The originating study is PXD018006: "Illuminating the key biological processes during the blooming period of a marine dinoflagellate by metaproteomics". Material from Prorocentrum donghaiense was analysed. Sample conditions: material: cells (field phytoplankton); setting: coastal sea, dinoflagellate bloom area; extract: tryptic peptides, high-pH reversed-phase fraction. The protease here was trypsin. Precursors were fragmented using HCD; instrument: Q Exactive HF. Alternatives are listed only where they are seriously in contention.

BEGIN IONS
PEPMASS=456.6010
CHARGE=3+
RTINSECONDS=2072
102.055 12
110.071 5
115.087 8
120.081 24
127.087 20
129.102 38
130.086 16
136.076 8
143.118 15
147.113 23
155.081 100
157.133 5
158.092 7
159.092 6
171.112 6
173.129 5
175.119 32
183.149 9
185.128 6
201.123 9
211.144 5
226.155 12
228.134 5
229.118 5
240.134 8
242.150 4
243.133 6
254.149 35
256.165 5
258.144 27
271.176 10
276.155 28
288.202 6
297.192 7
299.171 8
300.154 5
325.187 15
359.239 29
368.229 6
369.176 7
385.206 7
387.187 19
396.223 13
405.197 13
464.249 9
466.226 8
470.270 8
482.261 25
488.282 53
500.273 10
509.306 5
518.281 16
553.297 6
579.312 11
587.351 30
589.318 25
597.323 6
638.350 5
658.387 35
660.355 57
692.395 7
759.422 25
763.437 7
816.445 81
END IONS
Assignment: EEKLPIAVEALR
How sure: probable, 95%
Could also be: -
Modified residues: none; Chemical formula: C61H106N16O19; Precursor mass error: -0.6 ppm; Explained intensity: 30%; Cleavages seen: 9 of 11; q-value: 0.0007
Annotation: y4 = 488.282; y6 = 658.387; y1 = 175.119; y5 = 587.351; y3 = 359.239; b4-H2O = 482.261; b3 = 387.187; a1 = 102.055; b5-H2O = 579.312; b4 = 500.273; y2-NH3 = 271.176; y4-H2O = 470.270; b7-H2O = 763.437; y1-NH3 = 158.092; b6-H2O = 692.395; b3-H2O = 369.176; b5 = 597.323; y2 = 288.202; internal AVE = 300.154